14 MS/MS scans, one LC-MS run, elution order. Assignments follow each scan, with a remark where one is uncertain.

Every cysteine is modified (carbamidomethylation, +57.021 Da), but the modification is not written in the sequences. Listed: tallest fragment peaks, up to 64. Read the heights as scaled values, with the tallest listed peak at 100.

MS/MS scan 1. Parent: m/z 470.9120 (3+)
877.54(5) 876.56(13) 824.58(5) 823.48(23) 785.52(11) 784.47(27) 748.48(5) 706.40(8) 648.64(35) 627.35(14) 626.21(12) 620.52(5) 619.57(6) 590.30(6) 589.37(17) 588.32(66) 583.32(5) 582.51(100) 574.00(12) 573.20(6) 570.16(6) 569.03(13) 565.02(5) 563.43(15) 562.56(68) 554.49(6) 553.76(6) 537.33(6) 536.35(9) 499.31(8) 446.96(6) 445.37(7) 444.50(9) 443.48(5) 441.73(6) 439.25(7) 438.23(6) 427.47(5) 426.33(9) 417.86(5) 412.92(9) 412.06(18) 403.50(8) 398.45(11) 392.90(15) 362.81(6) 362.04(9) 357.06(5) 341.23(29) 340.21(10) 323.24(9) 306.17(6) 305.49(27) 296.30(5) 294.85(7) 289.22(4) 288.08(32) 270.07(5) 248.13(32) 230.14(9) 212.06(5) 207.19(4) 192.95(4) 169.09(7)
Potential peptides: unknown

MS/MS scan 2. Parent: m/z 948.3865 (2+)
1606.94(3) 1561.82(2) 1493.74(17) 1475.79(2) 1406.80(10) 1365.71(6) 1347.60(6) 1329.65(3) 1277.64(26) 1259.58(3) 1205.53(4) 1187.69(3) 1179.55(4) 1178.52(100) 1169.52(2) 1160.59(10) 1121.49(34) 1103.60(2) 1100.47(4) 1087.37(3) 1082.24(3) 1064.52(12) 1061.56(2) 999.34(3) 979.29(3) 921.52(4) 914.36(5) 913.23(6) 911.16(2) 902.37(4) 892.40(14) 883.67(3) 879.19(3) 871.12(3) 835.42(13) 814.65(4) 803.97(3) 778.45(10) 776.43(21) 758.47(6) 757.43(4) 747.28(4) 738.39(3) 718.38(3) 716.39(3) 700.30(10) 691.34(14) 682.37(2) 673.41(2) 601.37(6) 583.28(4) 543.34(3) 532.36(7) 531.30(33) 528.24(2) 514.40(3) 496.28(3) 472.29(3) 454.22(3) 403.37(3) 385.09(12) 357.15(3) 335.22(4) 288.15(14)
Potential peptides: {"ECISEVGGN[Deamidated]GGGSCPVCR": "strong"}
Elemental formula: C72H118N24O30S3
Annotated peaks: y2 = 335.22, b3-18 = 385.09, b3 = 403.37, b4-18 = 472.29, y4-17 = 514.40, y4 = 531.30, y4+i = 532.36, b5-18 = 601.37, y5-18 = 673.41, y5 = 691.34, b6-18 = 700.30, b6 = 718.38, b7-18 = 757.43, y6 = 778.45, y16^2 = 803.97, y7 = 835.42, y8 = 892.40, b11 = 1061.56, y10 = 1064.52, b12-18 = 1100.47, y11-18 = 1103.60, y11 = 1121.49, y12-18 = 1160.59, y12 = 1178.52, y12+i = 1179.55, b13 = 1205.53, y13-18 = 1259.58, y13 = 1277.64, b14-18 = 1347.60, b14 = 1365.71, y14 = 1406.80, y15-18 = 1475.79, y15 = 1493.74, b16 = 1561.82

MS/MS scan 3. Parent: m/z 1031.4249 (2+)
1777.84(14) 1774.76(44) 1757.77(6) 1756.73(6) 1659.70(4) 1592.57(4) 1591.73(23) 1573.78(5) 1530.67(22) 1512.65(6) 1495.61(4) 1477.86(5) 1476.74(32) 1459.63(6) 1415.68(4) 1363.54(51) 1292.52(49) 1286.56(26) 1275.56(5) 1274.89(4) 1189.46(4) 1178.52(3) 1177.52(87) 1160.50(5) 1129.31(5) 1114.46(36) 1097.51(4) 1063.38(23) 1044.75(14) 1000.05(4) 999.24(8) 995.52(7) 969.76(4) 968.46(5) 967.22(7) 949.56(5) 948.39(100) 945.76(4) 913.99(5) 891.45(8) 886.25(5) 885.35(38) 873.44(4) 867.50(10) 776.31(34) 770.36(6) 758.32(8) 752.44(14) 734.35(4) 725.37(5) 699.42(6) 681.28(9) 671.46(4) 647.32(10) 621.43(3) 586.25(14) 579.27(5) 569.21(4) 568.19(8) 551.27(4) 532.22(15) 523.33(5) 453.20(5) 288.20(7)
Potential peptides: {"[Formyl]-KQGEDLADNDGDEDEDIR": "strong"}
Elemental formula: C80H124N24O40
Annotated peaks: y2 = 288.20, b4-18 = 453.20, y4 = 532.22, b5-18 = 568.19, b5 = 586.25, y5 = 647.32, a6 = 671.46, b6-18 = 681.28, b6 = 699.42, b7-18 = 752.44, y6-18 = 758.32, b7 = 770.36, y6 = 776.31, b8-18 = 867.50, y7-18 = 873.44, b8 = 885.35, b8+i = 886.25, y7 = 891.45, y8 = 948.39, y8+i = 949.56, b9 = 999.24, b9+i = 1000.05, y9 = 1063.38, b10-17 = 1097.51, b10 = 1114.46, y10-17 = 1160.50, y10 = 1177.52, y10+i = 1178.52, y11-17 = 1275.56, b12 = 1286.56, y11 = 1292.52, y12 = 1363.54, b13 = 1415.68, y13-17 = 1459.63, y13 = 1476.74, y13+i = 1477.86, b14-18 = 1512.65, b14 = 1530.67, y14-18 = 1573.78, y14 = 1591.73, y14+i = 1592.57, b15 = 1659.70, b16-18 = 1756.73, b16 = 1774.76, y16 = 1777.84

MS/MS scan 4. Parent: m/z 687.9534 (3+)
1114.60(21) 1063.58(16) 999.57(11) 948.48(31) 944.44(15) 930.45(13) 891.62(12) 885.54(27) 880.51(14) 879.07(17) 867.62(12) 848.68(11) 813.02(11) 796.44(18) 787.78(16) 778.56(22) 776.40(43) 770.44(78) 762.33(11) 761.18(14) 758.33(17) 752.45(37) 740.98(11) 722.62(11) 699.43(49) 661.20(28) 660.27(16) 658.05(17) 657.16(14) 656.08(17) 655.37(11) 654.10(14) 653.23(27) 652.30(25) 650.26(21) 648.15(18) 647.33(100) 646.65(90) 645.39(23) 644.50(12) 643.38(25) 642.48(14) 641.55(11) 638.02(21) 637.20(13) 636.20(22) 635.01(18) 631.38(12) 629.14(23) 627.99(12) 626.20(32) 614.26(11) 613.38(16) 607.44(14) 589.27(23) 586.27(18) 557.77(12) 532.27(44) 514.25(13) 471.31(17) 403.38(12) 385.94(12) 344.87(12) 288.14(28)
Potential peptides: {"[Formyl]-KQGEDLADNDGDEDEDIR": "moderate", "K[Formyl]QGEDLADNDGDEDEDIR": "very weak"}
Annotated peaks for the leading candidate: y2 = 288.14, b7^2 = 385.94, y3 = 403.38, b4 = 471.31, y4 or y9^2 = 532.27, b10^2 = 557.77, b5 or b11^2 = 586.27, y10^2 = 589.27, y11^2 = 646.65, y5 = 647.33, y5+i = 648.15, b6 = 699.43, b7-18 = 752.45, b7 = 770.44, y6 = 776.40, y14^2 = 796.44, b16-18^2 = 879.07, b8 = 885.54, y8-18 = 930.45, b17^2 or y17-18^2 = 944.44, y8 = 948.48, b9 = 999.57, y9 = 1063.58, b10 = 1114.60

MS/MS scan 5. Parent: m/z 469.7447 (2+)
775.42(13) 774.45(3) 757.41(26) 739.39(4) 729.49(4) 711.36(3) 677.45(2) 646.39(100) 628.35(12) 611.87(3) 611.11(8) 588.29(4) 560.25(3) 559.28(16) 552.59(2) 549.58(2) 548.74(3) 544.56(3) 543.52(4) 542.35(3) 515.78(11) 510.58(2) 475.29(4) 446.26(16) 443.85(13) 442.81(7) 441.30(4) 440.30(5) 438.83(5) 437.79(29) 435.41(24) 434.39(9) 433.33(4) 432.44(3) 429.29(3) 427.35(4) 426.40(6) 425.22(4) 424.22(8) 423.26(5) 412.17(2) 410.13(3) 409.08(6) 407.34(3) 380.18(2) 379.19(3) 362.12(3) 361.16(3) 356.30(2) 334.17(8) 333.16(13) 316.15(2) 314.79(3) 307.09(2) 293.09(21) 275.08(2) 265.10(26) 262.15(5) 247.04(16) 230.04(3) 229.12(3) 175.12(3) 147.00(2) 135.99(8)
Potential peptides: {"YT[Formyl]SLLADK": "weak", "[Formyl]-YTSLLADK": "very weak"}
Annotated peaks for the leading candidate: y2 = 262.15, a2 = 265.10, b2-18 = 275.08, b2 = 293.09, y3-17 = 316.15, y3 = 333.16, b3-18 = 362.12, y4 = 446.26, b4-18 = 475.29, y5-17 = 542.35, y5 = 559.28, y5+i = 560.25, b5-18 = 588.29, y6-18 = 628.35, y6 = 646.39, b6 = 677.45, y7-18 = 757.41, b7-18 = 774.45, y7 = 775.42

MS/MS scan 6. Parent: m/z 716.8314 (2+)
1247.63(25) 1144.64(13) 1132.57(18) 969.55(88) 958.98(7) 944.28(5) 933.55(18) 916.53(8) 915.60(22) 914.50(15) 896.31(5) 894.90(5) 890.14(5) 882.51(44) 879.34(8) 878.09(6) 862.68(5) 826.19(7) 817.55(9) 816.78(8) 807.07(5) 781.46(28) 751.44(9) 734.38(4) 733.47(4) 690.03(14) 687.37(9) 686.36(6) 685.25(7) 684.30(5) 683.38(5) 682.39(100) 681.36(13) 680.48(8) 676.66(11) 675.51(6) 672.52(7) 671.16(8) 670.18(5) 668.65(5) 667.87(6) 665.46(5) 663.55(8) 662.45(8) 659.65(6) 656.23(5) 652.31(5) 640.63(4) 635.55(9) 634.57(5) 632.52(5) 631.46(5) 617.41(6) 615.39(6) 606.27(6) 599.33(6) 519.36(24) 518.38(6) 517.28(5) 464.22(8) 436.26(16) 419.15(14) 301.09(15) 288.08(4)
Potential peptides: {"ANDYSTVYSAS[Formyl]VK": "weak", "ANDYSTVYS[Formyl]ASVK": "weak"}
Annotated peaks for the leading candidate: b3 = 301.09, a4 = 436.26, b4 = 464.22, y5 = 519.36, b6 = 652.31, y6-17 = 665.46, y12^2 = 681.36, y6 = 682.39, y6+i = 683.38, b7-18 = 733.47, b7-17 = 734.38, b7 = 751.44, y7 = 781.46, y8 = 882.51, b8 = 914.50, y9 = 969.55, y10 = 1132.57, y11 = 1247.63

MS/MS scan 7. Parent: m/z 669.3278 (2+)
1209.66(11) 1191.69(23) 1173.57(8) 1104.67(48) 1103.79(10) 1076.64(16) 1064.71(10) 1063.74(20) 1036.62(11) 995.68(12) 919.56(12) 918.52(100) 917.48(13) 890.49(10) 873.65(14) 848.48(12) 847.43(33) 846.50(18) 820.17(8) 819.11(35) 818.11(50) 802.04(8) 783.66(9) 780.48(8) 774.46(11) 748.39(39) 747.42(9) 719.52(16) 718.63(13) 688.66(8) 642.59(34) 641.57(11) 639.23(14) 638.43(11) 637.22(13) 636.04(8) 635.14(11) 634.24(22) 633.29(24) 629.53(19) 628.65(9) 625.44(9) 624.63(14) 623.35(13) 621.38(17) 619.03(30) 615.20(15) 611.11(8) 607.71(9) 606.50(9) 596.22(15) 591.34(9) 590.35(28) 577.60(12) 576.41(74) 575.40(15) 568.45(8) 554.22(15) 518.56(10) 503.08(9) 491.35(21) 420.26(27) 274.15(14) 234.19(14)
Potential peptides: {"AN[Deamidated]RFEEVAWSK": "very strong"}
Elemental formula: C60H88N16O19
Annotated peaks: y2 = 234.19, y3 = 420.26, y4 = 491.35, y9^2 = 576.41, y5 = 590.35, y5+i = 591.34, y6 = 719.52, b6 = 748.39, b7 = 847.43, y7 = 848.48, a8 = 890.49, b8 = 918.52, b8+i = 919.56, y8 = 995.68, b9 = 1104.67, b10-18 = 1173.57, b10 = 1191.69

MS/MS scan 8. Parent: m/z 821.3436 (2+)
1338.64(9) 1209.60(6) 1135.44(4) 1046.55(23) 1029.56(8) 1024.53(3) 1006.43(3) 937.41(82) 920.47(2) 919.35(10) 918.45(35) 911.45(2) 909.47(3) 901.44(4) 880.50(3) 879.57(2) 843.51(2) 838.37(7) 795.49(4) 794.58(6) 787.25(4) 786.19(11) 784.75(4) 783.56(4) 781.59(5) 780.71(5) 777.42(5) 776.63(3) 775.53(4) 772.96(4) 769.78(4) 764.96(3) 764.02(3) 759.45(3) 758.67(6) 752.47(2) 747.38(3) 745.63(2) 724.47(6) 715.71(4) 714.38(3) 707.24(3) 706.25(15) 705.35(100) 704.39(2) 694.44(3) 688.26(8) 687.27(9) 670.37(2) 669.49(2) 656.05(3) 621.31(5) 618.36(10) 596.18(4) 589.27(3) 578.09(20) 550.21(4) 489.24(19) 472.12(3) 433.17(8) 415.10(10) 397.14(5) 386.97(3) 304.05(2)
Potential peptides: {"[Formyl]-MGDTYQNVSENAER": "moderate", "MGDT[Formyl]YQNVSENAER": "very weak"}
Annotated peaks for the leading candidate: b4-18 = 415.10, b4 = 433.17, y4 = 489.24, b5 = 596.18, y5 = 618.36, y6-18 = 687.27, y6 = 705.35, b7 = 838.37, y8-17 = 901.44, a8 = 909.47, y8 = 918.45, y8+i = 919.35, b8 = 937.41, b9-18 = 1006.43, b9 = 1024.53, y9-17 = 1029.56, y9 = 1046.55, b10-18 = 1135.44, y10 = 1209.60, b12 = 1338.64

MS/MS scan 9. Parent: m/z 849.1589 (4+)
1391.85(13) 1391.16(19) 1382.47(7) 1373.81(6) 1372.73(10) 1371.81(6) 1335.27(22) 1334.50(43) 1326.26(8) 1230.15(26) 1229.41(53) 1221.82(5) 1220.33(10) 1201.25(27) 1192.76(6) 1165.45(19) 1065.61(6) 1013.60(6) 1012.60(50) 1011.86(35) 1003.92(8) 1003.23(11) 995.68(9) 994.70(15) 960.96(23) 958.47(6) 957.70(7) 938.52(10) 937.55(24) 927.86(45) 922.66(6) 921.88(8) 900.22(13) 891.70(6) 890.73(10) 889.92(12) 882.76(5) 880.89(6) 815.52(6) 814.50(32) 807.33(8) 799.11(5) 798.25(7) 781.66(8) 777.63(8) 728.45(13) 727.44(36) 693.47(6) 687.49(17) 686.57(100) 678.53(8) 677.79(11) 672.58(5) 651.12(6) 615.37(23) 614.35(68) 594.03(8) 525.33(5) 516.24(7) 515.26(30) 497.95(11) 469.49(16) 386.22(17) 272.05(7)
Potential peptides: {"RPAISPAYSNENAPGSWN[Deamidated]GDQDAGPLLVENPR": "weak", "RPAISPAYSN[Deamidated]ENAPGSWNGDQDAGPLLVENPR": "very weak", "RPAISPAYSNEN[Deamidated]APGSWNGDQDAGPLLVENPR": "very weak"}
Annotated peaks for the leading candidate: y2 = 272.05, y3 = 386.22, y8^2 = 469.49, y9^2 = 497.95, y4 = 515.26, y4+i = 516.24, b5 = 525.33, b11^2 = 594.03, y5 = 614.35, y5+i = 615.37, b13^2 = 686.57, b7 = 693.47, y6 = 727.44, y6+i = 728.45, b16^2 = 807.33, b17^2 = 900.22, y8 = 937.55, y8+i = 938.52, b18^2 = 957.70, y9 = 994.70, y9+i = 995.68, y19-18^2 = 1003.23, y19^2 = 1011.86, y10 = 1065.61, b22^2 = 1165.45, b24^2 = 1229.41, b26^2 = 1334.50, b13 = 1371.81

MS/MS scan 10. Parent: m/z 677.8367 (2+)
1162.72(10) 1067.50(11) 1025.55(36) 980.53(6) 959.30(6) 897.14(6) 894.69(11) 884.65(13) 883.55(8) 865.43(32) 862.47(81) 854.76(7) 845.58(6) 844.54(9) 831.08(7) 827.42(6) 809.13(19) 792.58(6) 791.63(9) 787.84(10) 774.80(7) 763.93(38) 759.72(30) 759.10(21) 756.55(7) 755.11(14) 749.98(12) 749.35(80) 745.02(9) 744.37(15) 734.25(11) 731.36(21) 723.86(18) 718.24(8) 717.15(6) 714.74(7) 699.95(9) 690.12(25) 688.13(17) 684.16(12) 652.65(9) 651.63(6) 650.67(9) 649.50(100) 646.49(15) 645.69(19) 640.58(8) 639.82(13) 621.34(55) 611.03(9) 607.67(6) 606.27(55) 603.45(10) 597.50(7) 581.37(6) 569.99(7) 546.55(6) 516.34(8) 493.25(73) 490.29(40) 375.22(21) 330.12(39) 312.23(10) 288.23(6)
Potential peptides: {"[Formyl]-STLYLQMDSLR": "strong"}
Elemental formula: C58H95N15O20S
Annotated peaks: y2 = 288.23, b3-18 = 312.23, b3 = 330.12, y3 = 375.22, y4 = 490.29, b4 = 493.25, y9^2 = 569.99, b5 = 606.27, y5 = 621.34, y6-18 = 731.36, b6 = 734.25, y6 = 749.35, y7-18 = 844.54, y7-18+i = 845.58, y7 = 862.47, b7 = 865.43, b8 = 980.53, y8 = 1025.55, b9 = 1067.50

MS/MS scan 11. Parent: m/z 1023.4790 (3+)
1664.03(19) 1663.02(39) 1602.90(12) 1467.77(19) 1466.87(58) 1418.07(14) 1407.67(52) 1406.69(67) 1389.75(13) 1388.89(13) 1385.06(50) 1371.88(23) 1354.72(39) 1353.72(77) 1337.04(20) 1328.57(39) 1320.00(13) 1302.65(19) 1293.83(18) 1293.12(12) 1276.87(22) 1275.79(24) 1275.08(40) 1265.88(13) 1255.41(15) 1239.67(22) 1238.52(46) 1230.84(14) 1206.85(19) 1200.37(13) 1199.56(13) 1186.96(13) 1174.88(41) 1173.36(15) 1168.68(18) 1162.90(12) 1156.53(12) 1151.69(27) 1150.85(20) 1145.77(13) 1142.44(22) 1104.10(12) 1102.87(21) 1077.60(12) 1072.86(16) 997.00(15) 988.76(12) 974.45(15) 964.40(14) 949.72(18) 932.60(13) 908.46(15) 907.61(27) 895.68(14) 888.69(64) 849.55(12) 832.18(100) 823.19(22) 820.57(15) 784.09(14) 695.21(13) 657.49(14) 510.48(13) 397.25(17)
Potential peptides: {"NGELEQDYKN[Deamidated]TLPVLDSDESYFLYSK": "strong"}
Elemental formula: C137H202N30O50
Annotated peaks: y3 = 397.25, y4 = 510.48, y5 = 657.49, y6 = 820.57, y14-18^2 = 823.19, y14^2 = 832.18, b15-18^2 = 849.55, y15^2 = 888.69, y7 = 907.61, y7+i = 908.46, b8 = 949.72, b19-18^2 = 1072.86, b9 = 1077.60, y19^2 = 1142.44, y9 = 1151.69, y20^2 = 1199.56, b21^2 = 1206.85, y10 = 1238.52, y10+i = 1239.67, b11 = 1293.83, y22^2 = 1328.57, b23^2 = 1337.04, y11 = 1353.72, y11+i = 1354.72, y23^2 = 1385.06, b12-17 = 1389.75, b12 = 1406.69, b12+i = 1407.67, y12 = 1466.87, y12+i = 1467.77, b14 = 1602.90, y14 = 1663.02, y14+i = 1664.03

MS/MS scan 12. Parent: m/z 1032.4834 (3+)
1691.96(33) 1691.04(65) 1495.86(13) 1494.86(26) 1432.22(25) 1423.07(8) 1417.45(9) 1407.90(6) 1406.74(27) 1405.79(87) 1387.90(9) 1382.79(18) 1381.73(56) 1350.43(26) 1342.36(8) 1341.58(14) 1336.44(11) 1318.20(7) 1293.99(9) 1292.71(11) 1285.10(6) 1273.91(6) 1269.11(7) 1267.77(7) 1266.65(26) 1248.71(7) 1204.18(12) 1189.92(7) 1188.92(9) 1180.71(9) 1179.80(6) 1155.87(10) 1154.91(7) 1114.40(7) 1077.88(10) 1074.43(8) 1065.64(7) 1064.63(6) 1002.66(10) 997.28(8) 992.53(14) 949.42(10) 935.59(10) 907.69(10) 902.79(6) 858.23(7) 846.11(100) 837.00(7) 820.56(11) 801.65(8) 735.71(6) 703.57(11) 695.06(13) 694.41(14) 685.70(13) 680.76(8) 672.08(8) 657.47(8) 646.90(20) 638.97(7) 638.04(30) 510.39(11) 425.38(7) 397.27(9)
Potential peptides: {"NGELEQDYKNTLPVLDSDES[Formyl]YFLYSK": "moderate", "NGELEQDYKNTLPVLDS[Formyl]DESYFLYSK": "very weak"}
Annotated peaks for the leading candidate: y3 or b4-17 = 397.27, y4 = 510.39, b11^2 = 646.90, y5 = 657.47, b12^2 = 703.57, b14^2 = 801.65, y6 = 820.56, y14-18^2 = 837.00, y14^2 = 846.11, b15^2 = 858.23, y15^2 = 902.79, y7 = 935.59, b8 = 949.42, y8 = 1064.63, y18^2 = 1074.43, y19^2 = 1155.87, y9 = 1179.80, y20-18^2 = 1204.18, y10-18 = 1248.71, y10 = 1266.65, y10+i = 1267.77, b11 = 1292.71, b22^2 = 1293.99, b23^2 = 1350.43, y11 = 1381.73, y11+i = 1382.79, b12 = 1405.79, b12+i = 1406.74, y12 = 1494.86, y12+i = 1495.86, y14 = 1691.04, y14+i = 1691.96

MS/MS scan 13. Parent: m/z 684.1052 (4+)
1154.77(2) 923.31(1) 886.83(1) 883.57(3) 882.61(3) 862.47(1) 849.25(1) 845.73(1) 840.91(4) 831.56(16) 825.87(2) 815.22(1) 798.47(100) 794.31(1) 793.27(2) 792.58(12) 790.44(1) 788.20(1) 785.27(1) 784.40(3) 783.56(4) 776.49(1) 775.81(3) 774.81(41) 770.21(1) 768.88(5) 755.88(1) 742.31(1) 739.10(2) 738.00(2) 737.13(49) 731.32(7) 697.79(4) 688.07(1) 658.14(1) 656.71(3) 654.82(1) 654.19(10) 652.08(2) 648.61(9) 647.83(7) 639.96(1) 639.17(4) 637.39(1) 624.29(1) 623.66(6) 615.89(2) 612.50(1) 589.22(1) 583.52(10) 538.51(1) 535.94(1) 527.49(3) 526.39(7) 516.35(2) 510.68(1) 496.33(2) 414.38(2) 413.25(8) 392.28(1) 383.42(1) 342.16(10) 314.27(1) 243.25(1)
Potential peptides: {"[Formyl]-TLVALFTDHQWVEPSVVTADLHAR": "moderate", "T[Formyl]LVALFTDHQWVEPSVVTADLHAR": "very weak"}
Annotated peaks for the leading candidate: b3 = 342.16, b4 = 413.25, b4+i = 414.38, y4 = 496.33, b5 = 526.39, b5+i = 527.49, y11^2 = 583.52, y12^2 = 647.83, y17^3 = 654.19, y13^2 = 697.79, y19^3 = 737.13, y20^3 = 774.81, y7 = 783.56, y7+i = 784.40, y21^3 = 798.47, y22^3 = 831.56, y8 = 882.61, b10 = 1154.77

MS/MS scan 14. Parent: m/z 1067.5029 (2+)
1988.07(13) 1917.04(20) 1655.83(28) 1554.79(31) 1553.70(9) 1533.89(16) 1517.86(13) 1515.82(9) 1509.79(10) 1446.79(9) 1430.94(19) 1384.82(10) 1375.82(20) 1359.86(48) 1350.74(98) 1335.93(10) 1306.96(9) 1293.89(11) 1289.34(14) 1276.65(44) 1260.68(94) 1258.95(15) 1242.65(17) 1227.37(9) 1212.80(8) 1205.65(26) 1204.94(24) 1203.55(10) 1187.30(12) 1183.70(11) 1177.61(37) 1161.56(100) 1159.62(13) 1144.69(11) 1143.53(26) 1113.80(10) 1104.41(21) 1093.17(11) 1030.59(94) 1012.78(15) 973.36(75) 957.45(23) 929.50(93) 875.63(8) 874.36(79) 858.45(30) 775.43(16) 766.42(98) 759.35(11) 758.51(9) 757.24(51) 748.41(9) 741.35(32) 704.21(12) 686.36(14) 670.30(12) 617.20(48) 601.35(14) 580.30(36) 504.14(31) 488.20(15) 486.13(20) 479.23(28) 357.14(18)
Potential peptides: {"[Formyl]-NDVM[Oxidation]LSAVVMTYWTNFAK": "strong"}
Elemental formula: C96H144N22O29S2
Annotated peaks: b3 = 357.14, y4 = 479.23, b4-18 = 486.13, b4 = 504.14, y5 = 580.30, b5 = 617.20, b6-18 = 686.36, b6 = 704.21, y6-18 = 748.41, b7-18 = 757.24, b7-17 = 758.51, y13^2 = 759.35, y6 = 766.42, b7 = 775.43, b8 = 874.36, y7 = 929.50, b9 = 973.36, y8 = 1030.59, b10 = 1104.41, y9-18 = 1143.53, y9-18+i = 1144.69, y9 = 1161.56, b11 = 1205.65, y10-18 = 1242.65, y10 = 1260.68, b12-18 = 1350.74, y11 = 1359.86, y12 = 1430.94, y13 = 1517.86, b13 = 1554.79, b14 = 1655.83, b16 = 1917.04, b17 = 1988.07

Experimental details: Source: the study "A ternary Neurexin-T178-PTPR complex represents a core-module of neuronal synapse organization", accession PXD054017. Species listed for the study: Mus musculus and Rattus norvegicus. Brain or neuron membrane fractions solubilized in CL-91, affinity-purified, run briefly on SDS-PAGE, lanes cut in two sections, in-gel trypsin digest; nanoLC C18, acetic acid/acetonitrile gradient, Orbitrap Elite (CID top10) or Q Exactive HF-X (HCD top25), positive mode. The sample: material: brain membrane fraction; treatment: affinity purification with anti-NLGN3; method: Orbitrap Elite, CID top10. Peptides were generated by digestion with trypsin. Fragmentation technique: CID. Expect fragment mass errors of up to 0.5 m/z.